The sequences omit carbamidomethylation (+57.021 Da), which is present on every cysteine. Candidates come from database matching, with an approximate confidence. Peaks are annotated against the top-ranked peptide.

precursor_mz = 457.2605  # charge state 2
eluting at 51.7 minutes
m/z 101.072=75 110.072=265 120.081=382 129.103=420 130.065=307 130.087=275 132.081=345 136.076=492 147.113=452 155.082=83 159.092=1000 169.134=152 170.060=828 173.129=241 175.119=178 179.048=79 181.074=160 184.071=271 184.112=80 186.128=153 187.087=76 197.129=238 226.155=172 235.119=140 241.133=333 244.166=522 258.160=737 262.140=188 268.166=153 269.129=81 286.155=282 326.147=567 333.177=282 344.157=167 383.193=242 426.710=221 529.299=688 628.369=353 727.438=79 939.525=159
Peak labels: y1 = 147.113; y2 = 262.140; y3 = 333.177; y5 = 529.299; y6 = 628.369; y7 = 727.438; b2 = 286.155; y1-18 = 129.103; y1-17 = 130.087; a2 = 258.160; int PVA = 268.166; int PVAD = 383.193; immonium W = 159.092
Assignment: WVVPVADK
Posterior probability: 0.99
Molecular formula: C44H68N10O11 | Calculated mass: 912.5069 Da | Error: -0.5 ppm | Intensity explained: 43% | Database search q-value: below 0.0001 | Observed mass: 912.506 Da | Residues the ladder does not order: P4-V5

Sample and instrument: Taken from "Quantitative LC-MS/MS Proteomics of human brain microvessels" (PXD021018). Sampled organism(s): Homo sapiens. Sample conditions: material: brain microvessels; extract: tryptic peptides (FASP). Cleaved with trypsin. Precursors were fragmented using HCD; instrument: Q Exactive HF.